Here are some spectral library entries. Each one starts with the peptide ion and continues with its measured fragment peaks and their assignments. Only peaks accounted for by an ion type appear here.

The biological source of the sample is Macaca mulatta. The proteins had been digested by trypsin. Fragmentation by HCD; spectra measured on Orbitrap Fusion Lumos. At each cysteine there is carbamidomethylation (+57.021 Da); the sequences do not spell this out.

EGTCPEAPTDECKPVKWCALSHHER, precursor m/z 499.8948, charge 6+
175.119: 26 y1
221.114: 24 y3(2+)
270.109: 17 b3-18
287.135: 38 y2-17
289.643: 17 y4(2+)
298.141: 16 int. PEA
314.134: 19 int. PTD
430.140: 63 b4-18
441.221: 49 y3
448.151: 56 b4
505.236: 18 y8(2+)
507.255: 48 y12(3+)
545.204: 24 b5
578.279: 29 y4
598.273: 33 y9(2+)
656.240: 24 b6-18
662.326: 31 y10(2+)
665.312: 46 y5
674.246: 42 b6
684.657: 77 y16(3+)
718.339: 100 y17(3+)
760.384: 68 y12(2+)
760.885: 76 y12(2+) isotope
778.398: 15 y6
849.433: 24 y7
1009.463: 21 y8
Posterior probability: 99%

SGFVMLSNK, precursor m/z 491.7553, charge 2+
117.065: 7 a2
120.081: 100 immonium F
129.102: 19 y1-18
130.086: 3 y1-17
145.061: 8 b2
147.113: 8 y1
177.102: 5 int. GF-28
203.120: 6 int. VM-28
205.097: 4 int. GF
219.149: 19 int. FV-28
231.116: 3 int. VM
244.129: 5 y2-17
247.145: 6 int. FV
261.157: 13 y2
292.130: 42 b3
331.161: 4 y3-17
348.189: 27 y3
363.202: 6 a4
391.196: 7 b4
439.230: 3 y8-18(2+)
444.248: 3 y4-17
461.272: 24 y4
592.314: 71 y5
691.382: 56 y6
838.451: 10 y7
895.477: 8 y8
Posterior probability: 99%

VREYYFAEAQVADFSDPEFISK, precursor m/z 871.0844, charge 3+
200.102: 18 int. AQ
201.087: 11 int. AE
234.146: 32 y2
374.171: 22 int. PEF
465.235: 16 b7(2+)
494.296: 17 y4
529.755: 16 b8(2+)
565.271: 10 b9(2+)
711.356: 15 b5
720.394: 100 y6
835.408: 16 y7
836.385: 14 b14-18(2+)
858.418: 47 b6
922.455: 25 y8
929.454: 52 b7
1058.495: 72 b8
1069.511: 22 y9
1129.529: 38 b9
1184.544: 47 y10
1248.079: 13 y21-17(2+)
1255.589: 80 y11
1257.593: 94 b10
1354.647: 22 y12
Posterior probability: 99%